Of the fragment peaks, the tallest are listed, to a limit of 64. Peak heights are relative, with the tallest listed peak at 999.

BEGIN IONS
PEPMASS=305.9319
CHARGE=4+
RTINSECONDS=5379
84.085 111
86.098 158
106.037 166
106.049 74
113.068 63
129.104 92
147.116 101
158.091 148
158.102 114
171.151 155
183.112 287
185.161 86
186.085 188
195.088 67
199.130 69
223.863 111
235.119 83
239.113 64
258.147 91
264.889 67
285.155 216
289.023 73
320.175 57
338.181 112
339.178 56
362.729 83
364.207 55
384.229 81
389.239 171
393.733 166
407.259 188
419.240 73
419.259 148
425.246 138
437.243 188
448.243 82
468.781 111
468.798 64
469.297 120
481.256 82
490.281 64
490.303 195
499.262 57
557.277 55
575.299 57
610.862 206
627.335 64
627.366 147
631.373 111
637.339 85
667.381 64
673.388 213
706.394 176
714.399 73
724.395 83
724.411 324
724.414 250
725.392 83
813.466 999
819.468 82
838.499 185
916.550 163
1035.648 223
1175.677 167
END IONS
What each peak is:
724.411 y7
1035.648 y10
285.155 b3
610.862 p++
490.303 y5
186.085 b2
706.394 y7-H2O
86.098 immonium L/I
158.091 a2
419.259 y8++
627.366 y6
158.102 y3-NH3++
468.781 y9++
147.116 y1
129.104 y1-H2O
819.468 y8-H2O
384.229 b4
Proposed peptide: [Carbamidomethyl]-GAVVLPHGTGKK [likely]

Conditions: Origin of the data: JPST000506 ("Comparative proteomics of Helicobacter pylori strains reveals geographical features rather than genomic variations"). Experimental condition: organism: Helicobacter pylori. Proteins were proteolysed with trypsin.